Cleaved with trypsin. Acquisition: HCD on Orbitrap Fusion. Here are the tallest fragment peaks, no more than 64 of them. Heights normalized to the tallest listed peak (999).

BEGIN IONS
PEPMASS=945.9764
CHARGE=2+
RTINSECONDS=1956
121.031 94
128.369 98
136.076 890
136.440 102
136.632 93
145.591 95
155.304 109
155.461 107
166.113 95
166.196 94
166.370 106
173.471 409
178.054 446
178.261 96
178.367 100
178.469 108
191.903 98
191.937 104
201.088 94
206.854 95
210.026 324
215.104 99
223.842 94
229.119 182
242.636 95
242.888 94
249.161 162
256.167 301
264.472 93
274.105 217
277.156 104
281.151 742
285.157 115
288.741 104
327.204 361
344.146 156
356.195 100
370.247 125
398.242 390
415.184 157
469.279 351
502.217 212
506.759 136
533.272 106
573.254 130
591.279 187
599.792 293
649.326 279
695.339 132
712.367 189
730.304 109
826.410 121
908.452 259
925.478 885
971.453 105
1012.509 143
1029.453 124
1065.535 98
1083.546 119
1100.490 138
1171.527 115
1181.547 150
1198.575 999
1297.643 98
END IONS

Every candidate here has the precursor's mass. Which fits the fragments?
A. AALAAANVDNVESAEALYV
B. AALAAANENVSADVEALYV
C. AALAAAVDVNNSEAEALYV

Select B (AALAAANENVSADVEALYV).

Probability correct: 99%
Peak identities:
136.076  immonium Y
201.088  int(EA)
215.104  int(DV)
229.119  int(VE)
249.161  int(LY-CO)
256.167  b3
274.105  int(SAD)
277.156  int(LY)
281.151  y2
327.204  b4
344.146  int(DVE)
370.247  a5
398.242  b5
415.184  int(ADVE)
469.279  b6
695.339  b8-NH3
712.367  b8
826.410  b9
908.452  b10-NH3
925.478  b10
1012.509  b11
1083.546  b12
1181.547  b13-NH3
1198.575  b13
1297.643  b14